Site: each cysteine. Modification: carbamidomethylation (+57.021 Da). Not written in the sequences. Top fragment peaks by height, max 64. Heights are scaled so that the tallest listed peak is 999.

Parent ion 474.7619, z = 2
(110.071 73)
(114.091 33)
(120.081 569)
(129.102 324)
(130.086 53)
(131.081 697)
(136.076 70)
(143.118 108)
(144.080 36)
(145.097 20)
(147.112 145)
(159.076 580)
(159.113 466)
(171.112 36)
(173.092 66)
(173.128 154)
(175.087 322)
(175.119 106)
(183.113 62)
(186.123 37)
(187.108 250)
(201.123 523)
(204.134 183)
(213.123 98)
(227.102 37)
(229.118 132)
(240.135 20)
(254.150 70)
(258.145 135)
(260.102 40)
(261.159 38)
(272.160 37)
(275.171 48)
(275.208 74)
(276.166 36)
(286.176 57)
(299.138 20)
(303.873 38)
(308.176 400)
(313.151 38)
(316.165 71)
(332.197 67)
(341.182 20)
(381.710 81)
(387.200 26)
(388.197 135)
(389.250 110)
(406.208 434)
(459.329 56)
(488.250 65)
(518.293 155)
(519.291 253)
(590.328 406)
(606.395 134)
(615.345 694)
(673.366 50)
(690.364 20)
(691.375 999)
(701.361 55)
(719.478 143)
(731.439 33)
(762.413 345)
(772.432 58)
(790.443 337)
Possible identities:
1. SVFPELTR (99%)
Formula: C43H69N11O13 | Theoretical neutral mass: 947.5076 Da | Precursor error: +1.7 ppm | Intensity explained: 30% | Bond coverage: 6 of 7 | Protein: Titin (TTN, Q8WZ42) | Observed mass: 947.509 Da
What each peak is:
(110.071 73) = ?
(114.091 33) = ?
(120.081 569) = Imm-F
(129.102 324) = ?
(130.086 53) = ?
(131.081 697) = ?
(136.076 70) = ?
(143.118 108) = ?
(144.080 36) = ?
(145.097 20) = ?
(147.112 145) = ?
(159.076 580) = ?
(159.113 466) = a_2
(171.112 36) = ?
(173.092 66) = ?
(173.128 154) = ?
(175.087 322) = ?
(175.119 106) = y_1
(183.113 62) = ?
(186.123 37) = ?
(187.108 250) = b_2
(201.123 523) = ?
(204.134 183) = ?
(213.123 98) = ?
(227.102 37) = ?
(229.118 132) = ?
(240.135 20) = ?
(254.150 70) = ?
(258.145 135) = ?
(260.102 40) = ?
(261.159 38) = ?
(272.160 37) = ?
(275.171 48) = ?
(275.208 74) = ?
(276.166 36) = y_2
(286.176 57) = ?
(299.138 20) = ?
(303.873 38) = ?
(308.176 400) = y_5++
(313.151 38) = ?
(316.165 71) = b_3-H2O
(332.197 67) = ?
(341.182 20) = ?
(381.710 81) = y_6++
(387.200 26) = ?
(388.197 135) = ?
(389.250 110) = y_3
(406.208 434) = ?
(459.329 56) = ?
(488.250 65) = ?
(518.293 155) = y_4
(519.291 253) = ?
(590.328 406) = ?
(606.395 134) = ?
(615.345 694) = y_5
(673.366 50) = ?
(690.364 20) = ?
(691.375 999) = ?
(701.361 55) = ?
(719.478 143) = ?
(731.439 33) = ?
(762.413 345) = y_6
(772.432 58) = ?
(790.443 337) = ?

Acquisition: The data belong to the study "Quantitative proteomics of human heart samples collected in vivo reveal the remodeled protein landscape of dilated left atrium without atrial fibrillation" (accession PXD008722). Taxonomy: Homo sapiens. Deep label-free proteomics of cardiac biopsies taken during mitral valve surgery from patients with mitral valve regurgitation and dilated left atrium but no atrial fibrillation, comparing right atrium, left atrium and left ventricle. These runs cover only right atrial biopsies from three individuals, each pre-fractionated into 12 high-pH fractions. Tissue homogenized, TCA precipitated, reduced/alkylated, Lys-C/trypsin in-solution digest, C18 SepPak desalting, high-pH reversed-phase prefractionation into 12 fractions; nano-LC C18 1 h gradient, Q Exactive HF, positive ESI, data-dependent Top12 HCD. Digestion protease: trypsin. Dissociation method: HCD.